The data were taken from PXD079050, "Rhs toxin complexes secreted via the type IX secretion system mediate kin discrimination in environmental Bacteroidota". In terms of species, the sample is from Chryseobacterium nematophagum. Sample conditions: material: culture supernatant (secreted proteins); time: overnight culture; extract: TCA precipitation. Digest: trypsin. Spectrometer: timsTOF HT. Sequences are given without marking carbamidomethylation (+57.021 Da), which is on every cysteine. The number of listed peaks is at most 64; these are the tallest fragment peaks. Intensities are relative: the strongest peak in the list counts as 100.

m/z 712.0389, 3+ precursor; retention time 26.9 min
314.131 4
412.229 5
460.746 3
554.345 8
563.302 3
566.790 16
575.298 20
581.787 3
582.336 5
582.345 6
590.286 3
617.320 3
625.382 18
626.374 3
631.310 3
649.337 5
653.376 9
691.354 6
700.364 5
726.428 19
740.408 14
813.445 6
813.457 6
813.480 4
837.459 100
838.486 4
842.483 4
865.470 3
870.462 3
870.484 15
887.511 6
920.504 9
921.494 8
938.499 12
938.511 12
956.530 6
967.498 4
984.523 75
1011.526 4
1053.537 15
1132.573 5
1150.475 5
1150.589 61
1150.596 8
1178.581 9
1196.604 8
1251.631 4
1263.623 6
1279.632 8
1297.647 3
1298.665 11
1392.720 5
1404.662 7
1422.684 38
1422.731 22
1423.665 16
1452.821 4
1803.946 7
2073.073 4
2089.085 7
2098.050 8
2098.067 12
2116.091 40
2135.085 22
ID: RLNLGATSGNPDTPSAGIHGAK
Assignment confidence: firm, 99%
Lower-ranked matches: none in contention
Modifications: none
Formula: C89H148N30O31
Theoretical neutral mass: 2133.0927 Da
Precursor mass error: +1.0 ppm
Explained intensity: 58%
Backbone bonds with an ion: 13 of 21
Taxon: Chryseobacterium nematophagum
Measured neutral mass: 2133.095 Da
Identified fragments:
412.229,y4
460.746,y10-H2O^2+
554.345,b5
566.790,y12-H2O^2+
582.336,y6
590.286,b12-NH3^2+
625.382,b6
649.337,b13^2+
653.376,y7
726.428,b7
740.408,y8
813.457,b8
837.459,y9
842.483,a9
870.484,b9
920.504,y10-H2O
921.494,y10-NH3
938.511,y10
956.530,a10
967.498,b10-NH3
984.523,b10
1053.537,y11
1132.573,y12-H2O
1150.589,y12
1178.581,b12-H2O
1196.604,b12
1279.632,b13-H2O
1297.647,b13